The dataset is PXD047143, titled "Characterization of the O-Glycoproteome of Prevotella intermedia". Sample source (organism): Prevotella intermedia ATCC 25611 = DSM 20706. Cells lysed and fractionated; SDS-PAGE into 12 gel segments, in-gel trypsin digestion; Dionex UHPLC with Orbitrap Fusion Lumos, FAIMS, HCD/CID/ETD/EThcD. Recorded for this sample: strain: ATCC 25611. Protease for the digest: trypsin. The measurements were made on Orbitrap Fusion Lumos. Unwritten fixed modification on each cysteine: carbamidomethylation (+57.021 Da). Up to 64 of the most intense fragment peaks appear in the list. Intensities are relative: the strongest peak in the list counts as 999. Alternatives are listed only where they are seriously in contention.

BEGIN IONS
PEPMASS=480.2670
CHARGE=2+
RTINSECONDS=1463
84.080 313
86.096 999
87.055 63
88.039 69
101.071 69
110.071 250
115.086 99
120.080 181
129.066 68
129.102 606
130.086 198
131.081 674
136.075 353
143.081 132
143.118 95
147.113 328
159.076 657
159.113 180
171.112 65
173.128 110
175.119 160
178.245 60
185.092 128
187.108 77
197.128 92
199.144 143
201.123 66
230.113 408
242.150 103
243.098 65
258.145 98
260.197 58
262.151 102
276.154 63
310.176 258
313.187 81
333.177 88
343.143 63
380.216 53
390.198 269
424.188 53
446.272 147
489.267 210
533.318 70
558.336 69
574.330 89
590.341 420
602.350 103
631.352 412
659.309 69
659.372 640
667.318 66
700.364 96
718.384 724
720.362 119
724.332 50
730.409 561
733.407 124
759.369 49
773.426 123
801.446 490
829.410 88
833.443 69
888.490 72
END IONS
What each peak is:
ion	m/z
y1	175.119
y2	262.151
y4	446.272
y5	574.330
y6	631.352
y7	718.384
y9	888.490
b2	129.066
b3	242.150
a2	101.071
int GLS	258.145
int QAI	313.187
immonium L/I	86.096
Assignment: AGLSGQAISR, probability 99%
Elemental formula: C39H70N14O14; Calculated monoisotopic mass: 958.5196 Da; Precursor mass error: -0.2 ppm; Share of listed intensity explained: 24%; Backbone bonds with an ion: 8 of 9; Stretches of unproven order: A7-I8
Looks chimeric with: SAAAGLVGGEK, charge 2, m/z 480.26; its peaks: y1 147.113, b2 159.076, b3 230.113, y2 276.154, y3 333.177, y4 390.198, y5 489.267, y6 602.350, y7 659.372, y8 730.409, y9 801.446